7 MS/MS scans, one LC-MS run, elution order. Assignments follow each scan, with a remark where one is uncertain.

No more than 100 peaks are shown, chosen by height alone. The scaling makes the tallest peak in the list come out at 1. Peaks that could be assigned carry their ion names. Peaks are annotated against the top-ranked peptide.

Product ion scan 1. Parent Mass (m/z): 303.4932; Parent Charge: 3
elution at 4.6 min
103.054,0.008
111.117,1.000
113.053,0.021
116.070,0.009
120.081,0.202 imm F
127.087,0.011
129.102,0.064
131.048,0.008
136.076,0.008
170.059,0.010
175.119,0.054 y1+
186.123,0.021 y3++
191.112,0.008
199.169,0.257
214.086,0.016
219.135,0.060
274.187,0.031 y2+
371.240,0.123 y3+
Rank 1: FGCLDPVR as its M+2 isotope 35%
Observed mass: 907.458 Da (M+2 peak)

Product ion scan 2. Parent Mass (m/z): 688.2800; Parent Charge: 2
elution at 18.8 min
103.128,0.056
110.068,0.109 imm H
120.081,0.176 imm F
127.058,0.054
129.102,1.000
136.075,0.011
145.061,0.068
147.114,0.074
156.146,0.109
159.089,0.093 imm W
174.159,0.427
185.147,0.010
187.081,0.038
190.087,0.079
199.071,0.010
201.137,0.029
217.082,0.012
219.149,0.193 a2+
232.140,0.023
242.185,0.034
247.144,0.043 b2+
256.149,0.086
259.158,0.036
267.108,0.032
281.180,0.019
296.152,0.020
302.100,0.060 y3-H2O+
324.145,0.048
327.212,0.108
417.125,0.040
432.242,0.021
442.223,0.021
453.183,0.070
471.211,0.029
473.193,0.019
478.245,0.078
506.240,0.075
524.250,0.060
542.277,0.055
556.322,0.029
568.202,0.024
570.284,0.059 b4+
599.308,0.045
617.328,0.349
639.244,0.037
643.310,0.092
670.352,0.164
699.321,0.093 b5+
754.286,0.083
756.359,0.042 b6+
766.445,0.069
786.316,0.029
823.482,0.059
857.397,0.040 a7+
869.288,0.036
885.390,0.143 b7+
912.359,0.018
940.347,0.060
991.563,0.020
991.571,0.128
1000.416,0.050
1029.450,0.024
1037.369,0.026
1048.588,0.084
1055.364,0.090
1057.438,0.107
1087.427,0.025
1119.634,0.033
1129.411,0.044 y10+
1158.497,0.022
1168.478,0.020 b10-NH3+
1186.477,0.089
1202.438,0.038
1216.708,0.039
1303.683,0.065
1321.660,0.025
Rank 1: VFWHEGENGEDG 70%
Observed mass: 1374.545 Da

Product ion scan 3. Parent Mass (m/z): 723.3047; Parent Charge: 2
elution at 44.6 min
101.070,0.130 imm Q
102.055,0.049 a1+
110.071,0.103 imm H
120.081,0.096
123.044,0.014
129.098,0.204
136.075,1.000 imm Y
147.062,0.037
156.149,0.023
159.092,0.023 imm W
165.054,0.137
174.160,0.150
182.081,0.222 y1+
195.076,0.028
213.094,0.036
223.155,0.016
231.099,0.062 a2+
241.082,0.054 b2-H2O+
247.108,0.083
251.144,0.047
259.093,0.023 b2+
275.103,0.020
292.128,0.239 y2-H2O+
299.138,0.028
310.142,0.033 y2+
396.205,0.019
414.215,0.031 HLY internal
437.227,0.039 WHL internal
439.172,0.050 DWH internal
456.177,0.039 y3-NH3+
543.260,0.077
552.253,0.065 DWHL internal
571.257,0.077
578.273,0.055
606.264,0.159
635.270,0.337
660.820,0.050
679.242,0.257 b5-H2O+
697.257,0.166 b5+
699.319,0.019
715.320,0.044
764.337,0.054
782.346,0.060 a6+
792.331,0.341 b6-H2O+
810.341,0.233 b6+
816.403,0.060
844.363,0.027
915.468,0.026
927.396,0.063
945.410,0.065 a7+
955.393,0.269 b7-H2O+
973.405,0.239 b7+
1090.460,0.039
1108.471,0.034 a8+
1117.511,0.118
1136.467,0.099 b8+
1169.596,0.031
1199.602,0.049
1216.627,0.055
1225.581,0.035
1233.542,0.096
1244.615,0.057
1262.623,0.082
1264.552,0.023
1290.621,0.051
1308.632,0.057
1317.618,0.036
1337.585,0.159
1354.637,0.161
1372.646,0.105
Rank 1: EEDWHLYYQY 50%; alternatively EEDWHIYYQY 50%
The I/L forms fit the peaks equally well.
Observed mass: 1444.595 Da

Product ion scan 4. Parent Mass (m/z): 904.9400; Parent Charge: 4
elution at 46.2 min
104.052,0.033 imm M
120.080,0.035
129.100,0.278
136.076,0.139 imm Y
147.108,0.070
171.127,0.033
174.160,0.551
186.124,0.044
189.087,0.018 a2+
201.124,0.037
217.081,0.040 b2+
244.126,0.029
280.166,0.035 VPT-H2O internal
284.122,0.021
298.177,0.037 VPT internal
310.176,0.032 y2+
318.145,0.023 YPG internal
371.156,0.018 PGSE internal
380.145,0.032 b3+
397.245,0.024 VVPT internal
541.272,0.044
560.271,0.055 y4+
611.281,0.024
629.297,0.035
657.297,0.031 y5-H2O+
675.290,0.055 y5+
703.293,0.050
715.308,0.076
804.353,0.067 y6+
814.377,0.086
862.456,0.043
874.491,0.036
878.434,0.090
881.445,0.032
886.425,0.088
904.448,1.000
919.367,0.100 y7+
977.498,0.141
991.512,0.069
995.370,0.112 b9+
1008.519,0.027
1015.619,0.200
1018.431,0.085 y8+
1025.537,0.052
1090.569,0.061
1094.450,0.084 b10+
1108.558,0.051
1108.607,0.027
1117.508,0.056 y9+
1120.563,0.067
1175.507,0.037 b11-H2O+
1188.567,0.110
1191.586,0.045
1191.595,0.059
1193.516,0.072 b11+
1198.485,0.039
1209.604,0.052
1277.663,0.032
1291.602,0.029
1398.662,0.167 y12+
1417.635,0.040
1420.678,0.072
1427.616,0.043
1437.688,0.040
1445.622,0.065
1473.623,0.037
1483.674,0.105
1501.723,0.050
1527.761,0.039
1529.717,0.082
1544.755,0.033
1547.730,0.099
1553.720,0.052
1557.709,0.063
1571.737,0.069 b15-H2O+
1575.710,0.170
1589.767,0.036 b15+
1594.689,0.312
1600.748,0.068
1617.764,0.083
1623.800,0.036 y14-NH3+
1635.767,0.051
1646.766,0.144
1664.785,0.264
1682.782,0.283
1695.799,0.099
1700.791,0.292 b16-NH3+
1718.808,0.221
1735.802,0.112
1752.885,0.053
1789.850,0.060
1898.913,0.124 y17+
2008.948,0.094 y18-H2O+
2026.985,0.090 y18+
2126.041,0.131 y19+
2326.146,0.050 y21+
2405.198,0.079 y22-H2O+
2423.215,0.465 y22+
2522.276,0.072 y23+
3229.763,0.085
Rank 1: TDYPGSENMVVPTVVQGNSNKPIAVVDEDSYYK as its M+1 isotope 99%
Modifications: none | Monoisotopic mass: 3614.7087 Da | Cleavages seen: 17 of 32 | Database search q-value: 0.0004 | Observed mass: 3615.731 Da (M+1 peak)

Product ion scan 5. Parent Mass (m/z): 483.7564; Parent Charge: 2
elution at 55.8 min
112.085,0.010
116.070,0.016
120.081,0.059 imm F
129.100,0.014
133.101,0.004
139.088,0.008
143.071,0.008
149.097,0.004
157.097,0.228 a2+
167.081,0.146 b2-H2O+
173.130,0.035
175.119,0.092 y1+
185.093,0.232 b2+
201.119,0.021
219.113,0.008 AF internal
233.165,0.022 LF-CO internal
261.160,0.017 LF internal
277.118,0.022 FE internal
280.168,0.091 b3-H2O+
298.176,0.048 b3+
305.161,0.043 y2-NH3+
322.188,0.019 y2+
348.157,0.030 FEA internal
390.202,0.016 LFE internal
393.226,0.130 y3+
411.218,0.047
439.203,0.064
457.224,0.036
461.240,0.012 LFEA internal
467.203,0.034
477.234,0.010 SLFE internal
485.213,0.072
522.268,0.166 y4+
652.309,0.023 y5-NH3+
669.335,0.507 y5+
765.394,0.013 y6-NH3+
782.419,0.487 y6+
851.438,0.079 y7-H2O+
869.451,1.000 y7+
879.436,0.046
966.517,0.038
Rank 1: PSLFEAFR 99%
Modifications: none | Monoisotopic mass: 965.4971 Da | Cleavages seen: 7 of 7 | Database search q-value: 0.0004 | Observed mass: 965.498 Da | Cleavage: one end was not made by the enzyme

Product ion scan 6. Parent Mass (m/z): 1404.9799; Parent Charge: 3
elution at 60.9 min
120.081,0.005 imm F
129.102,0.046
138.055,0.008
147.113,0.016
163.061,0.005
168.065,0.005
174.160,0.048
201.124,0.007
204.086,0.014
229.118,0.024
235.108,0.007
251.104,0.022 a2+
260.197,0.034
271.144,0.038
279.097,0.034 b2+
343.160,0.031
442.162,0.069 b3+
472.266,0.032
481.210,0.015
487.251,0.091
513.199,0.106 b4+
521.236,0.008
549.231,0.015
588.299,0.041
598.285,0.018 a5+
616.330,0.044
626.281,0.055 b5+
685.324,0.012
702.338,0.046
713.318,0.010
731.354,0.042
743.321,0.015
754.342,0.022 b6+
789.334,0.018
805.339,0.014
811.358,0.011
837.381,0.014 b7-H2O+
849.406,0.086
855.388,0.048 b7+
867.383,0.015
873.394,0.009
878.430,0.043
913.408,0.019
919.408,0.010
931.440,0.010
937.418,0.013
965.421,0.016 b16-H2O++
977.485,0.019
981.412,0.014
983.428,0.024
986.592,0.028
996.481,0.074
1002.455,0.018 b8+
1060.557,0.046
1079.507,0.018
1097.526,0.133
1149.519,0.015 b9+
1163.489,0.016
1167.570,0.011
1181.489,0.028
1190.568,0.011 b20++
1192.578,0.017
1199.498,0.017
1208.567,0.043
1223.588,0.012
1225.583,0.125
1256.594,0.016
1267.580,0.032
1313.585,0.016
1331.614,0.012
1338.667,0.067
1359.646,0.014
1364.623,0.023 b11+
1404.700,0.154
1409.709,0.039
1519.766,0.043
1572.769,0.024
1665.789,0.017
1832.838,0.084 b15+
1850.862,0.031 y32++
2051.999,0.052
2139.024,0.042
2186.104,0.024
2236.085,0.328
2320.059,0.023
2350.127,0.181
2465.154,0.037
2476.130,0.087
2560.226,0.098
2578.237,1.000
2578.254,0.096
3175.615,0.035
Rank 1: DYYALQTFFNTPNEKDVYGIAWASNWQYAQQAPTDP 90%
Modifications: none | Monoisotopic mass: 4211.9177 Da | Cleavages seen: 11 of 35 | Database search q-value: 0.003 | Observed mass: 4211.918 Da | Cleavage: one end was not made by the enzyme

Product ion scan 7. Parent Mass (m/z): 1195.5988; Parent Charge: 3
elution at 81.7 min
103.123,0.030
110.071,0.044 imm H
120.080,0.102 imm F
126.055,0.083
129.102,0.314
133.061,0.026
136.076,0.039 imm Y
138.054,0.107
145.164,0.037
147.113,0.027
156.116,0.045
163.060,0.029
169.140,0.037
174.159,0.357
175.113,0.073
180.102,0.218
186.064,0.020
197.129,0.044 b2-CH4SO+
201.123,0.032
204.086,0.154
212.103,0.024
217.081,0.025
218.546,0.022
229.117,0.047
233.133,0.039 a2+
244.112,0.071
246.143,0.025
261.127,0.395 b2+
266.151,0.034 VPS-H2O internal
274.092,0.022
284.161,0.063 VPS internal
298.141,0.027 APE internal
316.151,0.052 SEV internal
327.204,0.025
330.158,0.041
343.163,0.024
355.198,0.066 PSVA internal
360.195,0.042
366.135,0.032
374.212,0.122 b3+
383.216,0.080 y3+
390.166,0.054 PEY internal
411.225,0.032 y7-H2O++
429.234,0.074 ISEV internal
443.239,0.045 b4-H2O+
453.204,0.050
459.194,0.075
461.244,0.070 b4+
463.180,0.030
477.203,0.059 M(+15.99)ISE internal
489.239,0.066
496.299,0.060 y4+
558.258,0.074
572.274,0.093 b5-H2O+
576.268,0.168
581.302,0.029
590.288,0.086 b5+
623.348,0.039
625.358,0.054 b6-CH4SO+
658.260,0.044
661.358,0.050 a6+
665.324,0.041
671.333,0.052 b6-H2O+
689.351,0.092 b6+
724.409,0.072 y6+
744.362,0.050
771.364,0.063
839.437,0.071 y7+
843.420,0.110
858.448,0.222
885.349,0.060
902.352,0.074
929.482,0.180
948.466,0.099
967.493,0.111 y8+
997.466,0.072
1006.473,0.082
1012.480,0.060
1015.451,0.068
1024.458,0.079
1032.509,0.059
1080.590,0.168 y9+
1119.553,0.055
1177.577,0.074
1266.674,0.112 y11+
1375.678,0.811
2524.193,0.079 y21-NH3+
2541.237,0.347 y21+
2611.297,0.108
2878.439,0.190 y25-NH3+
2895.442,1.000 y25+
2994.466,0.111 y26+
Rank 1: IM(+15.99)ISEVPSVAPEYVYFFNNTSVLQDEVLAHR as its M+1 isotope 45%; alternatively IM(+15.99)ISEVPSVAPEYVYFFNNTSVIQDEVLAHR as its M+1 isotope 45%
The I/L forms fit the peaks equally well.
Observed mass: 3583.775 Da (M+1 peak)

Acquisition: Proteolytic enzyme: trypsin.